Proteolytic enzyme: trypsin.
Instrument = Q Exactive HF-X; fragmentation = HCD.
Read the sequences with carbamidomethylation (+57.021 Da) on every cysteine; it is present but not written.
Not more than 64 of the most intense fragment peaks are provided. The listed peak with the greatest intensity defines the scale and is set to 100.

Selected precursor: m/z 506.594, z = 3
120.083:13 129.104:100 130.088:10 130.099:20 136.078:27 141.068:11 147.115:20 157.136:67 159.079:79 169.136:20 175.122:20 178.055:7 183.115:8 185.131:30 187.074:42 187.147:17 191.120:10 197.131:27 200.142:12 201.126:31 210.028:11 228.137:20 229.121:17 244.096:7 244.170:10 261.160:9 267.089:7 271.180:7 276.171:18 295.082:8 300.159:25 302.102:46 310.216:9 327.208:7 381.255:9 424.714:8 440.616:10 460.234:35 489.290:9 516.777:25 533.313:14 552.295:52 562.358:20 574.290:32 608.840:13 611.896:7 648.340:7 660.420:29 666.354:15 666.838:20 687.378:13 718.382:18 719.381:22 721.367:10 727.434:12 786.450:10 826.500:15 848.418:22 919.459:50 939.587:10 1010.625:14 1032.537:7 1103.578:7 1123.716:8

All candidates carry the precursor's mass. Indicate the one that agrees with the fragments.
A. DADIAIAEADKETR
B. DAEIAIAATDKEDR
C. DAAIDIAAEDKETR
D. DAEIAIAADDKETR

Choose A, DADIAIAEADKETR. Matched fragment ions of the b and y series: 17 for A, 3 for B, 13 for C and 6 for D.

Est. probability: 99%
Marked peaks: 175.122 y1; 276.171 y2; 533.313 y4; 648.340 y5; 719.381 y6; 848.418 y7; 424.714 y7(2+); 919.459 y8; 460.234 y8(2+); 1032.537 y9; 516.777 y9(2+); 1103.578 y10; 552.295 y10(2+); 608.840 y11(2+); 666.354 y12(2+); 187.074 b2; 302.102 b3; 159.079 a2; 300.159 internal ADI
Probably co-isolated: AKPVIAIVGRPNVGK [z=3] - 147.115 y1; 200.142 b2; 727.434 y7; 826.500 y8; 939.587 y9; 1010.625 y10; 1123.716 y11